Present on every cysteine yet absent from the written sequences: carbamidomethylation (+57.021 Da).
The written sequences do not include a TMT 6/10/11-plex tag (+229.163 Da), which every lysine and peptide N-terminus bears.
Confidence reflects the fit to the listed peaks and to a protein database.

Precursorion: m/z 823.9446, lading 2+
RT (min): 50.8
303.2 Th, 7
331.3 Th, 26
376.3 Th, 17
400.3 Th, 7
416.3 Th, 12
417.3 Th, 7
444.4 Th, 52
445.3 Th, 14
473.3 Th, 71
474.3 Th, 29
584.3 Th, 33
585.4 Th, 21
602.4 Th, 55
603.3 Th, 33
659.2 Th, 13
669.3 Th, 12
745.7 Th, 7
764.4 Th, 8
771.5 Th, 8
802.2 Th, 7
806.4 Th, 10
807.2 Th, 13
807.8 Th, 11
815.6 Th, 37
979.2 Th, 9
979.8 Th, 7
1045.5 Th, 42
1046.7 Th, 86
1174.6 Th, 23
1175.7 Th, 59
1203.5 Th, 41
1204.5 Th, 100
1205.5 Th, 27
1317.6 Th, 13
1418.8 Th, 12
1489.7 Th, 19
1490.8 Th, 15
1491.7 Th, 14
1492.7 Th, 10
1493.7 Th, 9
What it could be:
* TLPQTCDEPK	very strong
Precursor mass error: -0.3 ppm; Share of listed intensity explained: 41%; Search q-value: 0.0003; Protein match: Alpha-2-macroglobulin (A2M, P01023); Protein positions: 1347-1356; Order not fixed by the main ion series: P3-Q4, T5-D7
Fragment annotation:
mz,ion
303.2,a_1
331.3,b_1
376.3,y_1
416.3,a_2
444.4,b_2
445.3,b_2 isotope
473.3,y_2
474.3,y_2 isotope
602.4,y_3 or y_8++
659.2,y_9++
669.3,b_4
1045.5,b_7
1174.6,b_8
1203.5,y_8

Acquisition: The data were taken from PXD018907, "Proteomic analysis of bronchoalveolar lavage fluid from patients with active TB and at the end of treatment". Species of origin: Homo sapiens. The digesting enzyme was trypsin. Acquisition: CID on Orbitrap Fusion Lumos. Fragment m/z values are accurate only to about 0.5.